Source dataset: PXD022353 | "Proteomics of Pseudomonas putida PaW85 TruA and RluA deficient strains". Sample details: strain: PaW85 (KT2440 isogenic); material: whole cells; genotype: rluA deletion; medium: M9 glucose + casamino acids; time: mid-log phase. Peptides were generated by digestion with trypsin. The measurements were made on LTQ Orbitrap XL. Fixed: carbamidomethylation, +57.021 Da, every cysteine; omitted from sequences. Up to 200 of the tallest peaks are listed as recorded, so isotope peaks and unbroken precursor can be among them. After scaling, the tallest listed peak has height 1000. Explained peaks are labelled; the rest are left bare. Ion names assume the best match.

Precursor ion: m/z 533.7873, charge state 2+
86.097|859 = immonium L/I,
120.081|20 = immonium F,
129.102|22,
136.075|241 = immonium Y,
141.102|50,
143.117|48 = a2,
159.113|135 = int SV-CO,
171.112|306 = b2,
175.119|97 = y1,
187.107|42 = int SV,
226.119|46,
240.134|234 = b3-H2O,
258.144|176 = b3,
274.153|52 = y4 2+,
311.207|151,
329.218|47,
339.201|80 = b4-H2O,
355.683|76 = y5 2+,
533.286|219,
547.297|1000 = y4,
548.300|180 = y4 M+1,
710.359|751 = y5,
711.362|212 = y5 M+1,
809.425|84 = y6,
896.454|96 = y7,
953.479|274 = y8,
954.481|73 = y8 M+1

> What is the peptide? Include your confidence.
LGSVYPFQR (0.99)

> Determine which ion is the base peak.
The identity of the m/z 547.297 peak is y4: the last 4 residues (PFQR), charge 1+.

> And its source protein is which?
N-succinylarginine dihydrolase (astB, Q88EI5), residues 439 to 447.

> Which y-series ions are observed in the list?
y1, y4, y5, y6, y7 and y8.

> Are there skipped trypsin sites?
It has none.